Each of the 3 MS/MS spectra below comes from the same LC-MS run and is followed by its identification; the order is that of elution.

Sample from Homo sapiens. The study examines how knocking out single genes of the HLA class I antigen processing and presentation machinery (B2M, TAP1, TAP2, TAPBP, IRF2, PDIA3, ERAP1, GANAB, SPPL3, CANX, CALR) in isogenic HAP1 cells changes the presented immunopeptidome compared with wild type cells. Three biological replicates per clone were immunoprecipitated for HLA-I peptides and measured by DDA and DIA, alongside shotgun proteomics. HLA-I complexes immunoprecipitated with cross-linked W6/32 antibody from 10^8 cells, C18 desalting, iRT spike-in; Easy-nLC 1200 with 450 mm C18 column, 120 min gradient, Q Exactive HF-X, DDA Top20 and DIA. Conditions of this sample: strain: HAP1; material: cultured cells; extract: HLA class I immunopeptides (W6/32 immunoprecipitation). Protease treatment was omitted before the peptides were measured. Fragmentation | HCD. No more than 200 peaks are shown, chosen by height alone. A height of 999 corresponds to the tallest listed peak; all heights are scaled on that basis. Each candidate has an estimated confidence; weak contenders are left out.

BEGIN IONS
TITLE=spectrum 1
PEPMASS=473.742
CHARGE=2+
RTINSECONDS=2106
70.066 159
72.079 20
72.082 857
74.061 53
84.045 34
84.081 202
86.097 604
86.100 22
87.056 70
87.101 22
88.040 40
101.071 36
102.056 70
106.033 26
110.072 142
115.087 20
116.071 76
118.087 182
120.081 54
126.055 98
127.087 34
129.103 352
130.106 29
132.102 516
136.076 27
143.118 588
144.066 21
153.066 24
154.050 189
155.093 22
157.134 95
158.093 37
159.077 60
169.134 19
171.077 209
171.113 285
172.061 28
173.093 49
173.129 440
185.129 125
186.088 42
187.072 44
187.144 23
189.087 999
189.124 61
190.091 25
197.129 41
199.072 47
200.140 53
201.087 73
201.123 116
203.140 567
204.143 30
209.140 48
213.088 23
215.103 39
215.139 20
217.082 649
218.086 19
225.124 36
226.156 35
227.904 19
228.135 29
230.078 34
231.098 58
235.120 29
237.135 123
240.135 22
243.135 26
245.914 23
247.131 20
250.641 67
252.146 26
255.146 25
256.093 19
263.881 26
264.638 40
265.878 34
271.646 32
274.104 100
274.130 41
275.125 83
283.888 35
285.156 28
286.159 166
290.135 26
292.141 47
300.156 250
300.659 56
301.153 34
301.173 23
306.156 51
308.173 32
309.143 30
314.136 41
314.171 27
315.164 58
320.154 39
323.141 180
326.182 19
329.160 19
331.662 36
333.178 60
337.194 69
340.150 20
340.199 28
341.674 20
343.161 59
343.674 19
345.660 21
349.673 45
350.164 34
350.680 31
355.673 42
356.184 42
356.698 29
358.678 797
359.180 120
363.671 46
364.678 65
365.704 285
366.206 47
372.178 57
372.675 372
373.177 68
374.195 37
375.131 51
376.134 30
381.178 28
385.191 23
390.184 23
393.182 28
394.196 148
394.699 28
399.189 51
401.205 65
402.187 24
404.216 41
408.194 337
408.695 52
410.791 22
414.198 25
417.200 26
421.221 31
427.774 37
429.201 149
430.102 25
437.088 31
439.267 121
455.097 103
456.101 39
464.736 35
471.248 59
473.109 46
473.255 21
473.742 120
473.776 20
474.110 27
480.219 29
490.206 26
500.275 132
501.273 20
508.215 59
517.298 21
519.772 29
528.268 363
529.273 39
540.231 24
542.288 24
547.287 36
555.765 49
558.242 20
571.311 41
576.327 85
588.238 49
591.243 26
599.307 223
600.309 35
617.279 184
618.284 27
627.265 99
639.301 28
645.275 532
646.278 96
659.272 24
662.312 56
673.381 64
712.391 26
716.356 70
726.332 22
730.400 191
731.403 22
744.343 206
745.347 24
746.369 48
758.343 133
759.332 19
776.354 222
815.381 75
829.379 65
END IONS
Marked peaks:
y1+ +L 132.10
y2+ +A 203.14
y4+ +HV 439.27
y5+ +H 576.33
y6+ +P 673.38
y6++ 337.19
y7+ +G 730.40
y7++ 365.70
b2+ +SE 217.08
b3+ +G 274.10
b5+ +PH 508.22
b6+ +H 645.28
b6++ 323.14
b7+ +V 744.34
b7++ 372.68
b8+ +A 815.38
b8++ 408.19
y2-H2O+ 185.13
y8-H2O++ 421.22
b2-H2O+ 199.07
b3-H2O+ 256.09
b5-H2O+ 490.21
b6-H2O+ 627.27
b6-H2O++ 314.14
b7-H2O+ 726.33
b7-H2O++ 363.67
b8-H2O++ 399.19
a2+ 189.09
a5+ 480.22
a6+ 617.28
p-H2O++ 464.74
p++ 473.74
int. VA-CO 143.12
int. EG-CO 159.08
int. VA 171.11
int. EG 187.07
int. HV-CO 209.14
int. PH 235.12
int. HV 237.14
int. HH-CO 247.13
int. HH 275.13
int. GPH 292.14
int. HVA 308.17
int. PHH 372.18
int. HHV 374.20
int. GPHH 429.20
int. PHHV 471.25
int. PHHVA 542.29
imm. P 70.07
imm. V 72.08
imm. E-H2O 84.05
imm. L/I 86.10
imm. E 102.06
imm. H 110.07
imm. L/I iso1 87.10
a2+ iso1 190.09
y2+ iso1 204.14
b2+ iso1 218.09
y7++ iso1 366.21
b7++ iso1 373.18
b8++ iso1 408.70
a6+ iso1 618.28
b6+ iso1 646.28
y7+ iso1 731.40
b7+ iso1 745.35
Candidate: SEGPHHVAL
Posterior probability: 99%
Other candidates: n/a
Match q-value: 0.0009
Protein: Dynamin-like GTPase OPA1, mitochondrial (OPA1, O60313)
Species: Homo sapiens

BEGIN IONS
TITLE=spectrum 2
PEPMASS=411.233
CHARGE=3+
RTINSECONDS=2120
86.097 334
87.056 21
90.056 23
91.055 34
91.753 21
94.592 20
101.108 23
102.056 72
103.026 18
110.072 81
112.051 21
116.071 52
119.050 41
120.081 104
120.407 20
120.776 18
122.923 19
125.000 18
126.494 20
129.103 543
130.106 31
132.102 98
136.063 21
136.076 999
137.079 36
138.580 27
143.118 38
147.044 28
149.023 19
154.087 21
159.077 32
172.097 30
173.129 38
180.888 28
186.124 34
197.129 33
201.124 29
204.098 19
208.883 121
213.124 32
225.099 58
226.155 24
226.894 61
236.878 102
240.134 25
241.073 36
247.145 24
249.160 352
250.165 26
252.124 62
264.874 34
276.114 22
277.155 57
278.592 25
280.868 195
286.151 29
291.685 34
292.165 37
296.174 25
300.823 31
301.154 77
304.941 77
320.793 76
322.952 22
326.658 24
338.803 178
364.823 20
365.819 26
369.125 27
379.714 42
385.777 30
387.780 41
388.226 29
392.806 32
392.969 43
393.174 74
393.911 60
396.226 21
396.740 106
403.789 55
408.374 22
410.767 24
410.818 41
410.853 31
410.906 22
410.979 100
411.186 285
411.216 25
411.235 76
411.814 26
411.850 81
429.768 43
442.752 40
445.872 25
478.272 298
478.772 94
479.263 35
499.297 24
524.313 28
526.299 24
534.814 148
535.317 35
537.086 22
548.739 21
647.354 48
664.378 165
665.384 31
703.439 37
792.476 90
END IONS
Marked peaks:
y1+ +A 90.06
y2+ +N 204.10
y4+ +KF 479.26
y4++ 240.13
y6+ +GK 664.38
y7+ +K 792.48
y7++ 396.74
y8++ +Y 478.27
y9++ +I 534.81
b2+ +YI 277.16
y6-NH3+ 647.35
y7-NH3++ 388.23
y9-NH3++ 526.30
a2+ 249.16
p+++ 411.24
int. KG 186.12
int. YK 292.17
imm. L/I 86.10
imm. N 87.06
imm. K 101.11
imm. F 120.08
imm. Y 136.08
imm. Y iso1 137.08
a2+ iso1 250.17
y8++ iso1 478.77
y9++ iso1 535.32
y6+ iso1 665.38
Candidate: YIYKGKKFNA
Posterior probability: 99%
Other candidates: n/a
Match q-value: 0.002
Protein: Splicing factor YJU2 (YJU2, Q9BW85)
Species: Homo sapiens

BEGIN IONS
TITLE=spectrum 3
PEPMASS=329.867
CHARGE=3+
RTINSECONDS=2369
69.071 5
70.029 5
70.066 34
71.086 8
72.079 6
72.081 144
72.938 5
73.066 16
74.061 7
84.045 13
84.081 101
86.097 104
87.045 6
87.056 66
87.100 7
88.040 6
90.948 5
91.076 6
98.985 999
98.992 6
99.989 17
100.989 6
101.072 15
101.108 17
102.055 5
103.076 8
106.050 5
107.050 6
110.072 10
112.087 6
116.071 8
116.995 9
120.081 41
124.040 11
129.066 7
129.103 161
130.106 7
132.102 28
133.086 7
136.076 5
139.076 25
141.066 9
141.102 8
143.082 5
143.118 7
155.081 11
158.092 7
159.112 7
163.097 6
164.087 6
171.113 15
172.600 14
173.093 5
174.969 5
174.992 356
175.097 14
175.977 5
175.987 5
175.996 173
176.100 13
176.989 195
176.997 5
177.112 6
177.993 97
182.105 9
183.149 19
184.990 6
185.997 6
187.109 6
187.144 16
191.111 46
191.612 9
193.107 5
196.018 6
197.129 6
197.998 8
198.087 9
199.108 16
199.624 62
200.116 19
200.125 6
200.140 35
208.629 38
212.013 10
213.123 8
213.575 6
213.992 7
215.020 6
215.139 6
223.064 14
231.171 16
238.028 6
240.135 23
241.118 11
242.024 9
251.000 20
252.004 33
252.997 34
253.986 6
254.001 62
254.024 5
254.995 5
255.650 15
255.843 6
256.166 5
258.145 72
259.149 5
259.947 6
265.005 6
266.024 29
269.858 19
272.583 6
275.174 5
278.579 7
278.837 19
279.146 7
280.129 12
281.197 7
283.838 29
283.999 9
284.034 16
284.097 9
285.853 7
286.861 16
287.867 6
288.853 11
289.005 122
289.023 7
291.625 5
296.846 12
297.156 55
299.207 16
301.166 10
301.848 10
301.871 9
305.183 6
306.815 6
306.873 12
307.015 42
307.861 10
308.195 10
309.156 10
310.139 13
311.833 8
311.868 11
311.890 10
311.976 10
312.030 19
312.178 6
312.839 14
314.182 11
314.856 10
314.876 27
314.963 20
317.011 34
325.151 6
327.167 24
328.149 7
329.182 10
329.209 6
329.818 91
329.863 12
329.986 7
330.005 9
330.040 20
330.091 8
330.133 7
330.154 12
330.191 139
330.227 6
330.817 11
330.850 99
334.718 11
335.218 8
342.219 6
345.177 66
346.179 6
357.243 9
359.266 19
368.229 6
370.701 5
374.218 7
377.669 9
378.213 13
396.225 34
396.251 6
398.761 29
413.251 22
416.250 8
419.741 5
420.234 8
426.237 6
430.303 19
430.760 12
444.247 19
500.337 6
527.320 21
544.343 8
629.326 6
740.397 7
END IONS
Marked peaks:
y1+ +L 132.10
y2+ +V 231.17
y3+ +K 359.27
y4+ +A 430.30
y5+ +N 544.34
b2+ +KE 258.15
b3+ +S 345.18
b3++ 173.09
b4+ +V 444.25
b6+ +NA 629.33
y5-NH3+ 527.32
b2-H2O+ 240.14
b2-NH3+ 241.12
b3-H2O+ 327.17
b3-NH3+ 328.15
b3-H2O++ 164.09
b4-H2O+ 426.24
b7-NH3+ 740.40
b7-NH3++ 370.70
b8-H2O++ 419.74
b8-NH3++ 420.23
a1+ 101.11
a4+ 416.25
imm. V 72.08
imm. E-H2O 84.05
imm. K-NH3 84.08
imm. L/I 86.10
imm. N 87.06
imm. E 102.06
imm. L/I iso1 87.10
b2+ iso1 259.15
b3+ iso1 346.18
Candidate: KESVNAKVL
Posterior probability: 99%
Other candidates: n/a
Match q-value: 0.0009
Protein: Ubiquitin carboxyl-terminal hydrolase 14 (USP14, P54578)
Species: Homo sapiens